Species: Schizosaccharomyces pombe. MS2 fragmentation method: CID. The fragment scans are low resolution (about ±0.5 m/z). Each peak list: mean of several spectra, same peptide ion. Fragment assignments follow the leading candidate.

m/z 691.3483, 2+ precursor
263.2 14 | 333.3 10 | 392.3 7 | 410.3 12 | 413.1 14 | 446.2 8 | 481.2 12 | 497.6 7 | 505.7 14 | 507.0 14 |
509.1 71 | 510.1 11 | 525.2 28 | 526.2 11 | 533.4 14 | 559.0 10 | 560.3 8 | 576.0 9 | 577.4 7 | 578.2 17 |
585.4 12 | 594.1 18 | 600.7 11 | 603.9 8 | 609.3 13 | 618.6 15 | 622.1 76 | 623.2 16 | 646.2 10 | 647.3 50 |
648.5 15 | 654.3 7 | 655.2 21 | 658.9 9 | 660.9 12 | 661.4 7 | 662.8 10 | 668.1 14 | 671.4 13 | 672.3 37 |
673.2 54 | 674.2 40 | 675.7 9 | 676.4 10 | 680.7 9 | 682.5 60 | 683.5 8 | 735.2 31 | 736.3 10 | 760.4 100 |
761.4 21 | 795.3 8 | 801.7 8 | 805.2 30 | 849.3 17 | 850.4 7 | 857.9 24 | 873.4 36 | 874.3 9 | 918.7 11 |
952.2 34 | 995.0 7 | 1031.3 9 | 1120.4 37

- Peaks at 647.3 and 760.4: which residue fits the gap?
  The residue mass of leucine or isoleucine (L/I) is 113.1, which matches the gap of 113.1.

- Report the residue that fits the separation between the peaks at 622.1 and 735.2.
  It works out to 113.1, which fits leucine or isoleucine (L/I) (residue mass 113.1).

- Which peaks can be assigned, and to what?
  y4 (446.2); a4 (481.2); y9^2+ (505.7); b4 (509.1); b4 13C (510.1); b9^2+ (525.2); a5 (594.1); b5 (622.1); b5 13C (623.2); y6 (647.3); precursor-H2O^2+ (682.5); b6 (735.2); b6 13C (736.3); y7 (760.4); y7 13C (761.4); b7 (849.3); b7 13C (850.4); y8 (873.4); y8 13C (874.3)

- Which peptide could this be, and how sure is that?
  C(pyrocam)LDHIINSLGTR
Match probability: 99%
Also possible: none close